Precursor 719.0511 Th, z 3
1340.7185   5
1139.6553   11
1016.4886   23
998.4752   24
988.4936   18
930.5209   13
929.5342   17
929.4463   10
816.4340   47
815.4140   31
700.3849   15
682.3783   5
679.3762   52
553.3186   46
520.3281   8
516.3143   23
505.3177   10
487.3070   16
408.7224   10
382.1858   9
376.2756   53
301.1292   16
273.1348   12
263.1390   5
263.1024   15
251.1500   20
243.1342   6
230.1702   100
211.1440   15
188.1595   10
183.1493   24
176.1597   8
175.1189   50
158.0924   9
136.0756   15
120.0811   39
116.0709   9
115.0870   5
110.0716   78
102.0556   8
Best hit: [TMT6plex]-PPEFDGGSPILHYVLER
Confidence: secure
Calculated mass: 2154.1312 Da | Mass error: +0.1 ppm | Matched intensity: 82% | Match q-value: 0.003 | Protein: Titin (Ttn, A2ASS6) | Protein positions: 16291-16307 | Taxon: Mus musculus | Peptide ends: one end was not made by the enzyme
Peaks accounted for: 102.0556: imm. E, 110.0716: imm. H, 120.0811: imm. F, 136.0756: imm. Y, 158.0924: y1-NH3, 175.1189: y1, 183.1493: int. PI-CO, 211.1440: int. PI, 230.1702: cleaved tag, 243.1342: int. LE, 251.1500: int. LH, 263.1024: int. FD, 263.1390: int. YV, 273.1348: int. HY-CO, 301.1292: int. HY, 408.7224: y6(2+), 516.3143: y4, 553.3186: b3, 679.3762: y5, 682.3783: b4-H2O, 700.3849: b4, 815.4140: b5, 816.4340: y6, 929.4463: b7, 988.4936: a8, 998.4752: b8-H2O, 1016.4886: b8, 1139.6553: y9, 1340.7185: y12

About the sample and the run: The sample under study is from Mus musculus. Experimental condition: strain: C57BL/6 background; material: tibialis anterior muscle; health: mixed: healthy and Duchenne muscular dystrophy models; multiplexed genotypes: wild type, mdx, mdx52 (3 mice each); fraction: IEF fraction 59. Proteins were cut into peptides with trypsin. MS instrument: Q Exactive | fragmentation: HCD.